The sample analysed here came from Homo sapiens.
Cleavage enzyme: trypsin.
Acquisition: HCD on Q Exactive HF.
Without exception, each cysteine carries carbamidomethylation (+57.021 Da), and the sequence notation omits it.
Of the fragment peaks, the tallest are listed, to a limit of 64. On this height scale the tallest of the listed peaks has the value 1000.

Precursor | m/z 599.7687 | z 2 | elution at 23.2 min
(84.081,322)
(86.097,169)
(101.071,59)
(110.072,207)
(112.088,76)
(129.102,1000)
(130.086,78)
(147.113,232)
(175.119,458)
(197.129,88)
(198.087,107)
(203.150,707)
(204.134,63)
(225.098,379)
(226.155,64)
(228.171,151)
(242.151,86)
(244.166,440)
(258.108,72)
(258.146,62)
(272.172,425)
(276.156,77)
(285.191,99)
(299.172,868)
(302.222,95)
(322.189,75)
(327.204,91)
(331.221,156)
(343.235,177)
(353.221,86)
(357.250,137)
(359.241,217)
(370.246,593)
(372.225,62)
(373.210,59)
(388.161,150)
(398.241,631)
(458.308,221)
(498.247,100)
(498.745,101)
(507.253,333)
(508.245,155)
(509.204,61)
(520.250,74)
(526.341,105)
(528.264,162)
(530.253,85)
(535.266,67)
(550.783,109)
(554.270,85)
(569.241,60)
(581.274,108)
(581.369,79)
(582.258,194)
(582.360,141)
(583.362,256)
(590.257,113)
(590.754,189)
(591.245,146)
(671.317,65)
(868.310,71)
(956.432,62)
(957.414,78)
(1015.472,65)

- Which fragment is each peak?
  175.119	y1 +R
331.221	y2 +R
225.098	b2 +SH
388.161	b3 +Y
868.310	b7
957.414	y7-NH3
590.754	parent-H2O++
110.072	Imm-H
112.088	Imm-R-NH3

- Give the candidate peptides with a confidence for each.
  SHYYDSDRR
Est. probability: 0.95

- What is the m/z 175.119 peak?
  The ion observed at m/z 175.119 is y1. It represents the last residue (R), charge 1+.

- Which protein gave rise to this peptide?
  Histone-lysine N-methyltransferase SETD2 (SETD2, Q9BYW2), residues 425 to 433.